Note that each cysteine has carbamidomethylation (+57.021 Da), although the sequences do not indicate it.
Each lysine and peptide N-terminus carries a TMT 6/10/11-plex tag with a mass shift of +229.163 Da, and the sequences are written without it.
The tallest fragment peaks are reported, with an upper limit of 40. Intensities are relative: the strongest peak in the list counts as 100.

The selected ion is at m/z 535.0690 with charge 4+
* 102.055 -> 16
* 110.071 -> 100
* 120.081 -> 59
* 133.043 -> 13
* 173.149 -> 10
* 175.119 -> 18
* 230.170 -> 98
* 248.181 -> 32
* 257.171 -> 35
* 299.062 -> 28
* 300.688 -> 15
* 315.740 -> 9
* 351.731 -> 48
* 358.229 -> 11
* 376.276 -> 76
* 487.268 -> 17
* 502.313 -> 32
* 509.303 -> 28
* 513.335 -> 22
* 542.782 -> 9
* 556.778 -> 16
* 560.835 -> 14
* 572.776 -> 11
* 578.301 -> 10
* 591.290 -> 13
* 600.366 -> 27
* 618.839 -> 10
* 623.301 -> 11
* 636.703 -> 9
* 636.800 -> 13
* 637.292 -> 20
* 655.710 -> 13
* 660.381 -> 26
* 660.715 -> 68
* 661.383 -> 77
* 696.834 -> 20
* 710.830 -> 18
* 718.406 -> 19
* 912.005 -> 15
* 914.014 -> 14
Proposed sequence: KDSLDEEKEK
Posterior probability: 0.90
Elemental formula: C82[13C]16H165N17[15N]4O30
Precursor error: +0.9 ppm
Share of listed intensity explained: 27%
Bond coverage: 3 of 9
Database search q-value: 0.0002
From protein: ferroxidase (CP, A0A3Q1NJB1)
Order not shown by the fragments: K1-D2, S3-D5, E6-E9
Peak annotations: 102.06 imm. E, 230.17 intact tag, 351.73 b2(2+), 376.28 y1, 509.30 b5(2+), 560.84 y5(2+), 718.41 y8(2+)

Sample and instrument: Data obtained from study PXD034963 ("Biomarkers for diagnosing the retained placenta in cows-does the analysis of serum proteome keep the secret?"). The origin of the sample is Bos taurus. The study asked whether the serum proteome of dairy cows reveals biomarkers of retained placenta. Serum collected 12-24 h after calving from 9 cows with retained placenta and 6 with physiologic puerperium was compared by TMT-labelled LC-MS/MS, with each run holding five samples plus a pooled internal standard. Serum proteins (35 µg) reduced with DTT, alkylated with iodoacetamide, acetone-precipitated, trypsin-digested, TMT sixplex labelled with pooled internal standard; nanoLC on C18 50 cm column, 120 min gradient, Q Exactive DDA. Sample details: material: serum; time: 12-24 h after calving; mixed groups: retained placenta and physiologic puerperium samples plus pooled internal standard. Protease: trypsin. Instrument for these spectra: Q Exactive.